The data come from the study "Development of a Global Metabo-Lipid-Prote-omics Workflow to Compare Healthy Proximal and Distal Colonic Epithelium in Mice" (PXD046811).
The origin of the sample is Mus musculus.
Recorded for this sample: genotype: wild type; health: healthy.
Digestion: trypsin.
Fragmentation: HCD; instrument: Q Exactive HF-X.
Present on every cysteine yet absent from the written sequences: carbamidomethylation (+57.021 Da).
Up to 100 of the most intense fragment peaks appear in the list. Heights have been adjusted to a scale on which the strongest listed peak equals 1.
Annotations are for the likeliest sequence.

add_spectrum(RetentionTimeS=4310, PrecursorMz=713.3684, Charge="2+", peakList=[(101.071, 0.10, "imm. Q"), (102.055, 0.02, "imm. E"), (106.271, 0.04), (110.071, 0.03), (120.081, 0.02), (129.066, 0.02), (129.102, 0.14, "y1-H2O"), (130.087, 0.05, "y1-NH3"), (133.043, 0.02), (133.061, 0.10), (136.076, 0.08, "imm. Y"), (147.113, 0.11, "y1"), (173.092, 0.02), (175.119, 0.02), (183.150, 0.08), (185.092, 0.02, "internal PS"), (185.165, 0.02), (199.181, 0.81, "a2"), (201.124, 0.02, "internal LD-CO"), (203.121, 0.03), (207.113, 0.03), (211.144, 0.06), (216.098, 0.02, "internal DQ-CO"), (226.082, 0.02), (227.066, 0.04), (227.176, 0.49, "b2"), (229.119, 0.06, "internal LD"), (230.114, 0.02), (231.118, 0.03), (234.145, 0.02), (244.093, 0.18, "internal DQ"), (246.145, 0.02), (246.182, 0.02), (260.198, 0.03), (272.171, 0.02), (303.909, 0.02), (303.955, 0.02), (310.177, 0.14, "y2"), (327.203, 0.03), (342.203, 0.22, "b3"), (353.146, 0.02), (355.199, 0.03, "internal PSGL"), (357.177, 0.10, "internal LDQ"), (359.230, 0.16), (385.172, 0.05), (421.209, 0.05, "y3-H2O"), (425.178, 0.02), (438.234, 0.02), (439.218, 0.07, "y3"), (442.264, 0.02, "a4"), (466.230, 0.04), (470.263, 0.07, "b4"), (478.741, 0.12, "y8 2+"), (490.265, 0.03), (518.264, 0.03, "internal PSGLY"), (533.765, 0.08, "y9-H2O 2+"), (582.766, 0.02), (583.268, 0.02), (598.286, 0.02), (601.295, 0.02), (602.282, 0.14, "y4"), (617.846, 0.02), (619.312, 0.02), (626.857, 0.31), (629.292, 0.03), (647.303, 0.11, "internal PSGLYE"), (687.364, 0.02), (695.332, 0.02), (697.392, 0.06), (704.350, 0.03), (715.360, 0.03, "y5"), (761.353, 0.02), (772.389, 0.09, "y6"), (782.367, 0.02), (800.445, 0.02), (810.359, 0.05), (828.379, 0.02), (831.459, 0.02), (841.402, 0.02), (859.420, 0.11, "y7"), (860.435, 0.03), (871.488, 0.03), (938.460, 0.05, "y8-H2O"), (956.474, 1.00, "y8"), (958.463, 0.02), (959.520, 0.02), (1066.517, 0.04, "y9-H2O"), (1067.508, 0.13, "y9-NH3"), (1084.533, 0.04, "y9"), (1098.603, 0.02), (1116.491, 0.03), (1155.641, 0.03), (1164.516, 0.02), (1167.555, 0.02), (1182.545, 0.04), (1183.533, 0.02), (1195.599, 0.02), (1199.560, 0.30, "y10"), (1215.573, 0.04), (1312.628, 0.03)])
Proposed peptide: LLDQPSGLYEYK
Probability correct: 0.99
PTMs: none
Formula: C66H100N14O21
Mass error: +2.5 ppm
Matched intensity: 70%
Backbone bonds with an ion: 10 of 11
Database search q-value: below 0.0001
From protein: Phosphatidylcholine transfer protein (Pctp, P53808)
Protein positions: 44-55
Taxon: Mus musculus
Observed mass: 1424.722 Da